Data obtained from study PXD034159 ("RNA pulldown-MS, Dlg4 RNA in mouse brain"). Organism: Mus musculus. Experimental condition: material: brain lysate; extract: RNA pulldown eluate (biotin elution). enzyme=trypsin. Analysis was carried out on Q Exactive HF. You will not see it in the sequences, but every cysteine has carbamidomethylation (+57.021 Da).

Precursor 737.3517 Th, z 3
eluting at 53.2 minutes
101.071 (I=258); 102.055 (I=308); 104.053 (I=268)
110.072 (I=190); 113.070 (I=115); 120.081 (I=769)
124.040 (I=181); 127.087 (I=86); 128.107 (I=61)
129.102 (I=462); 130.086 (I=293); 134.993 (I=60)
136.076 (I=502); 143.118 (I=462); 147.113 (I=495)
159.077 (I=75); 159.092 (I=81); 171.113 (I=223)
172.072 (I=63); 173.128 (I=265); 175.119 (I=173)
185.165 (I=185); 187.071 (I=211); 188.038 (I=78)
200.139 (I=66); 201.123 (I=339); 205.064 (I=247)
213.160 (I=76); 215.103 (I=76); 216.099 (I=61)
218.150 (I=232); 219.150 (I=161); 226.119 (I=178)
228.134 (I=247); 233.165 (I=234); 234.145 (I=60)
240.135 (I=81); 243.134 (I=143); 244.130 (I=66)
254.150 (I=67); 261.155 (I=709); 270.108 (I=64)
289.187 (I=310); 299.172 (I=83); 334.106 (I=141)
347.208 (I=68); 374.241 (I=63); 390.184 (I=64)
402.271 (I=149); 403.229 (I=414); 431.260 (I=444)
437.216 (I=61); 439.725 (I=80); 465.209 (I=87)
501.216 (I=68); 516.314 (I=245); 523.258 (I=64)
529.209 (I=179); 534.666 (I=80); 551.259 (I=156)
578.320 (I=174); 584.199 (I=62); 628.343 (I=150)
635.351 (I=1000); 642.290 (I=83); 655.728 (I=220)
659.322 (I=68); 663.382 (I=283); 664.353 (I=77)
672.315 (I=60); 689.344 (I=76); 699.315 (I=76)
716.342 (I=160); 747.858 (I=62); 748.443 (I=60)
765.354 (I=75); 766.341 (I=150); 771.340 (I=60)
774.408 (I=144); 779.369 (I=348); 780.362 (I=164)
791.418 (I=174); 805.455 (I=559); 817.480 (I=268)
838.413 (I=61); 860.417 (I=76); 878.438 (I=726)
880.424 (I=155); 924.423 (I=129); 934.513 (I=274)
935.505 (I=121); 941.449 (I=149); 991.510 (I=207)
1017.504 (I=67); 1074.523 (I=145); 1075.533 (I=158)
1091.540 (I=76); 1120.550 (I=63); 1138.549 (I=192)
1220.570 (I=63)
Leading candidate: GIGM(+15.99)GNLGPAGMGM(+15.99)EGIGFGINK (98%)
Calculated mass: 2209.0330 Da; Backbone bonds with an ion: 15 of 22; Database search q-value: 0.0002; Protein's organism: Mus musculus; Residues whose order the peaks leave open: G1-I2, M4-L7, P9-G11, G13-M14
What each peak is: 147.113 is y1 +K | 261.155 is y2 +N | 374.241 is y3 +I | 431.260 is y4 +G | 578.320 is y5 +F | 635.351 is y6 +G | 748.443 is y7 +I | 805.455 is y8 +G | 403.229 is y8(2+) | 934.513 is y9 +E | 1138.549 is y11 +GM(+15.99) | 747.858 is y15(2+) | 171.113 is b2 +GI | 228.134 is b3 +G | 659.322 is b7 | 716.342 is b8 +G | 941.449 is b11 +PAG | 129.102 is y1-18 | 130.086 is y1-17 | 244.130 is y2-17 | 1120.550 is y11-18 | 529.209 is b6-17 | 642.290 is b7-17 | 699.315 is b8-17 | 924.423 is b11-17 | 143.118 is a2 | 200.139 is a3 | 159.077 is internal EG-28 | 172.072 is internal GN | 187.071 is internal EG | 205.064 is internal GM(+15.99) | 226.119 is internal GPA | 334.106 is internal GM(+15.99)E | 102.055 is imm E | 104.053 is imm M | 120.081 is imm F